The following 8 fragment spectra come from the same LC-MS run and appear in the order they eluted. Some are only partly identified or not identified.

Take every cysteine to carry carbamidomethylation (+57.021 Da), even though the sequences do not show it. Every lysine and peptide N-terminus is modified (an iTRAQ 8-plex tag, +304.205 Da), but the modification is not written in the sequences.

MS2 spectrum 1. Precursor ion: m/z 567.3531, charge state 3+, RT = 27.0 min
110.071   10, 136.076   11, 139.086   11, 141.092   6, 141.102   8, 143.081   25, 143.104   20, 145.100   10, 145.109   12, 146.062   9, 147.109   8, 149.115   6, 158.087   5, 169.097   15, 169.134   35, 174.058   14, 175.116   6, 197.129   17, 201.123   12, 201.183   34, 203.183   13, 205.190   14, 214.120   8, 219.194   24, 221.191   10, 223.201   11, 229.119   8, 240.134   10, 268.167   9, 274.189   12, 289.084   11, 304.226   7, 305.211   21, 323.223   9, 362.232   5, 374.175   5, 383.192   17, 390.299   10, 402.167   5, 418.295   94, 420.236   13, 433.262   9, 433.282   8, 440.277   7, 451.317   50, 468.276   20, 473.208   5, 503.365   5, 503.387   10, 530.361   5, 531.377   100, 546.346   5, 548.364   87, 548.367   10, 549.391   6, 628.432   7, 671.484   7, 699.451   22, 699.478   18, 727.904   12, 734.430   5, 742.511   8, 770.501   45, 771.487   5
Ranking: {"LLPAAPVADPK": "very likely"}
Backbone bonds with an ion: 7 of 10; Measured neutral mass: 1699.037 Da
Assigned peaks:
  240.134 int PAA
  305.211 intact tag
  383.192 int PVAD
  390.299 a1
  418.295 b1
  451.317 y1
  503.387 a2
  530.361 y2-H2O
  531.377 b2
  548.367 y2
  628.432 b3
  734.430 y4
  742.511 a5
  770.501 b5

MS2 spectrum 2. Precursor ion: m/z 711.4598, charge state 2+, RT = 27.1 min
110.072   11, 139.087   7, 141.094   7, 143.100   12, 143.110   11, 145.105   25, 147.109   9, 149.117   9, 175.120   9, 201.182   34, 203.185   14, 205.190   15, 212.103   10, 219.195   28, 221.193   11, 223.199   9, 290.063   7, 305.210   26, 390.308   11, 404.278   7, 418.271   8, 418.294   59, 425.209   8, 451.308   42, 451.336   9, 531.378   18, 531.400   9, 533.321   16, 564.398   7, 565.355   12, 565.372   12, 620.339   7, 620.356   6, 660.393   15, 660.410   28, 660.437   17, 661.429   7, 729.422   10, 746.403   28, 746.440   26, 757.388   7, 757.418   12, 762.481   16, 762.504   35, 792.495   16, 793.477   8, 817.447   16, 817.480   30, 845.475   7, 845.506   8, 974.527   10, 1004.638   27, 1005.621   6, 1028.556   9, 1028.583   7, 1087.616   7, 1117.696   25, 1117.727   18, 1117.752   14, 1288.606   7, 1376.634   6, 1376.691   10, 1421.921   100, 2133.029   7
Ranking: no reliable match
Measured neutral mass: 1420.905 Da

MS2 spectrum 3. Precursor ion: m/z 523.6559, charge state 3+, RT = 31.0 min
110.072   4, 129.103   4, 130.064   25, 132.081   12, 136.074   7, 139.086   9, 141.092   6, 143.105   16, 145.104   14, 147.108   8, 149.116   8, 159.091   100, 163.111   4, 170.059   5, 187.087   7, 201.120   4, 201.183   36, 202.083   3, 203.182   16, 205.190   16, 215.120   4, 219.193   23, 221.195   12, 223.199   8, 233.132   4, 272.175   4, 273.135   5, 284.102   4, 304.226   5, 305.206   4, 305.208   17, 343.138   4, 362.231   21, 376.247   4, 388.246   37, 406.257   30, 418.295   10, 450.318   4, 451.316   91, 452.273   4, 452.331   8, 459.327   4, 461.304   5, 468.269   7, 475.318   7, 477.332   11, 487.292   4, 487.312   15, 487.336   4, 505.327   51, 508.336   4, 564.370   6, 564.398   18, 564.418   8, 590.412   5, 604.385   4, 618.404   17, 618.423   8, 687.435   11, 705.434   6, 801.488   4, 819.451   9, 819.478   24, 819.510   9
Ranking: {"TVISNWIK": "very likely"}
Backbone bonds with an ion: 7 of 7; Measured neutral mass: 1567.946 Da
Assigned peaks:
  159.091 imm. W
  201.120 int IS
  305.208 intact tag
  406.257 b1
  451.316 y1
  477.332 a2
  487.312 b2-H2O
  505.327 b2
  564.398 y2
  590.412 a3
  618.404 b3
  687.435 b4-H2O
  705.434 b4
  801.488 b5-H2O
  819.478 b5

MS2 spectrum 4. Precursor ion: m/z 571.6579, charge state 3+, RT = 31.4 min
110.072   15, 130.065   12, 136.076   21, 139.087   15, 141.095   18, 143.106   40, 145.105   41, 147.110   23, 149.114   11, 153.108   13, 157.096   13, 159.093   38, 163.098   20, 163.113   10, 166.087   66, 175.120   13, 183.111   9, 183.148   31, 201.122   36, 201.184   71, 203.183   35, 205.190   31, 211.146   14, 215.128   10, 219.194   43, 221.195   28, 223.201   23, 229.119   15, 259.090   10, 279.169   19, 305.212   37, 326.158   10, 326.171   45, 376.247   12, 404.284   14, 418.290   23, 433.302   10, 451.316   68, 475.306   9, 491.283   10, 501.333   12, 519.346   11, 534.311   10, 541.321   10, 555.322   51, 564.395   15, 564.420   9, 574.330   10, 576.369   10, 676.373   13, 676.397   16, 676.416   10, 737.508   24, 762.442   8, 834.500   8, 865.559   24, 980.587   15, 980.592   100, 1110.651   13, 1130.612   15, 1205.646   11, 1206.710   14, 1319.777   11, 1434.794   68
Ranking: no confident match
Measured neutral mass: 1711.952 Da

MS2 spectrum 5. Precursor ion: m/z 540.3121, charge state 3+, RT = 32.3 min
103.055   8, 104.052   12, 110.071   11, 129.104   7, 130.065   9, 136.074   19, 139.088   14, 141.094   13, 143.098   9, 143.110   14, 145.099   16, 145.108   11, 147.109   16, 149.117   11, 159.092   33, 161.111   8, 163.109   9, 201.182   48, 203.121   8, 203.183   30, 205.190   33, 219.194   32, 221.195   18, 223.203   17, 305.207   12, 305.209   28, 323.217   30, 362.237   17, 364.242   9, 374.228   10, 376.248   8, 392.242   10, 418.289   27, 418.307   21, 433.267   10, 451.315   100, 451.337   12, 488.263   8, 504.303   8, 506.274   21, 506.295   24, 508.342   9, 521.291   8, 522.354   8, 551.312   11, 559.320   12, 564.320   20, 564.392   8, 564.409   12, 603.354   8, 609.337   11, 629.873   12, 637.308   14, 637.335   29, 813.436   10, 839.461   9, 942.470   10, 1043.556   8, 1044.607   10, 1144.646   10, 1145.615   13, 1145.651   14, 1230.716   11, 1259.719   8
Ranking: {"SNMFTGLIK": "likely"}
Measured neutral mass: 1617.914 Da
Assigned peaks:
  104.052 imm. M
  392.242 b1
  418.289 y5²⁺
  451.315 y1
  506.295 b2
  564.409 y2
  609.337 a3
  637.335 b3
  942.470 b6

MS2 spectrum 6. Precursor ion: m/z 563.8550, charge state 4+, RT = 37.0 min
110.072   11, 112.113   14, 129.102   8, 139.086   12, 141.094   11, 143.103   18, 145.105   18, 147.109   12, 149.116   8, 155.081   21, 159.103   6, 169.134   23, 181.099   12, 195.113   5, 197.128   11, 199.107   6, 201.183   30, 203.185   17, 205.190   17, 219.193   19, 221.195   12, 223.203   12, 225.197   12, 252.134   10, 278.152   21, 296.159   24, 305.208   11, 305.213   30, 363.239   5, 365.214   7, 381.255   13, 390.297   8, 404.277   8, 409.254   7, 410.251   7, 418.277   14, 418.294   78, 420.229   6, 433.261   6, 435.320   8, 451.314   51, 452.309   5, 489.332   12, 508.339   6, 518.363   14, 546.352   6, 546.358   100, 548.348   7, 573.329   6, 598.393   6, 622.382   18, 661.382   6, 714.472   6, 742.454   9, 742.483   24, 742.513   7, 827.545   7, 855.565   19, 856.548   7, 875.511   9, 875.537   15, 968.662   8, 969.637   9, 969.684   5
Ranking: no confident match
Measured neutral mass: 2251.391 Da

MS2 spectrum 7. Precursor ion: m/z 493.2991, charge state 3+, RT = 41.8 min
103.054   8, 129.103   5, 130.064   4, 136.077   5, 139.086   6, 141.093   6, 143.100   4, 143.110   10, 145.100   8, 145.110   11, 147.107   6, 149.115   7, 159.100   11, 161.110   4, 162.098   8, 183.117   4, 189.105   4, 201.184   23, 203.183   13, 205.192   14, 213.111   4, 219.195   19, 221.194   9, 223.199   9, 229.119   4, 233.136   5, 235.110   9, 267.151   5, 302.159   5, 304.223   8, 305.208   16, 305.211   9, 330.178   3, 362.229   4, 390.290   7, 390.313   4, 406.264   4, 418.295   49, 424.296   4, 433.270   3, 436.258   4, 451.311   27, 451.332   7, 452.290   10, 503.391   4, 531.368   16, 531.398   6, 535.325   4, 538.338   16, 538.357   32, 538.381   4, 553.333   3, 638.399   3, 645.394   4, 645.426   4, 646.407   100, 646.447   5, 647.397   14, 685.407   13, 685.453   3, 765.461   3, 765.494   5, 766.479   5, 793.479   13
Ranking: {"LLDFFSK": "likely"}
Measured neutral mass: 1476.875 Da
Assigned peaks:
  305.211 intact tag
  418.295 b1
  451.311 y1
  503.391 a2
  538.357 y2
  646.407 b3
  685.407 y3
  793.479 b4

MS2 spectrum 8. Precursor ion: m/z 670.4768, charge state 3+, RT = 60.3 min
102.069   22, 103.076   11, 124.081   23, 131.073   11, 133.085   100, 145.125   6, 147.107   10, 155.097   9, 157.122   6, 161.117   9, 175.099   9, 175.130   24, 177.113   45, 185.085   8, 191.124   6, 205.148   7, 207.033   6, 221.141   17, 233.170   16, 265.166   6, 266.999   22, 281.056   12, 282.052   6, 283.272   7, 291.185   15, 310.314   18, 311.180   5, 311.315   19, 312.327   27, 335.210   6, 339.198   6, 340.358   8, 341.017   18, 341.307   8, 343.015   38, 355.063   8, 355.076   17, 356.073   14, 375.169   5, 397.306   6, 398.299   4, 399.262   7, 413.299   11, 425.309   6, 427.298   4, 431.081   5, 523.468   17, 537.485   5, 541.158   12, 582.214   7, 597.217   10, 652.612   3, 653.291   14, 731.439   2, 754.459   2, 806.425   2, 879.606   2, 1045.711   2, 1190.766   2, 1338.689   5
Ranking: no peptide assigned
Measured neutral mass: 2008.409 Da

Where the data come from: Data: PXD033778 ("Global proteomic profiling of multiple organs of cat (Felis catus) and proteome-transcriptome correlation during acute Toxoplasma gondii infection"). The analysed material came from Felis catus. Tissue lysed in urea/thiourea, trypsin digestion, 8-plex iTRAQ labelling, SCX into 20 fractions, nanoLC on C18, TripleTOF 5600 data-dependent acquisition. Experimental condition: time: 7 days post-infection. Digestion was done with trypsin. Data were collected on TripleTOF 5600.